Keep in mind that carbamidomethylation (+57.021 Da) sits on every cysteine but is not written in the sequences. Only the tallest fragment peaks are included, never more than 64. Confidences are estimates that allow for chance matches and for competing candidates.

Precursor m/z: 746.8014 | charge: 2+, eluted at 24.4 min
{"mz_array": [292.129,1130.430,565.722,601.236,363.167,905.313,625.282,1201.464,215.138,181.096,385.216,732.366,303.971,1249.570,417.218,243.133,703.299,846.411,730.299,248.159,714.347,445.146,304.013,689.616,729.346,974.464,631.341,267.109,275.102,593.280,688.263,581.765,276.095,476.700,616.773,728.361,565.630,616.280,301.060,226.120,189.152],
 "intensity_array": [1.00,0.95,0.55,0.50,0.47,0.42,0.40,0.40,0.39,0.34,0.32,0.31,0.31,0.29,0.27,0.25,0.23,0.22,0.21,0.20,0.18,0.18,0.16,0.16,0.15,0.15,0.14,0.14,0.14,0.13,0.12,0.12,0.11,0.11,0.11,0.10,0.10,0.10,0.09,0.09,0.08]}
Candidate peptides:
* YQAM[Oxidation]ACYDQNGR (60%)
Peaks accounted for: y9 1130.430 | y9^2 565.722 | y10 +A 1201.464 | y10^2 601.236 | b2 +YQ 292.129 | b3 +A 363.167 | b2-NH3 275.102

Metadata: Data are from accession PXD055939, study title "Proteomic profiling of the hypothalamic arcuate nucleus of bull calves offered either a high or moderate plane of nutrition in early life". Sample from Bos taurus. Conditions of this sample: material: hypothalamic arcuate nucleus. Protein digestion was performed with trypsin. Mass spectrometer: Q Exactive HF. Fragmentation method: HCD.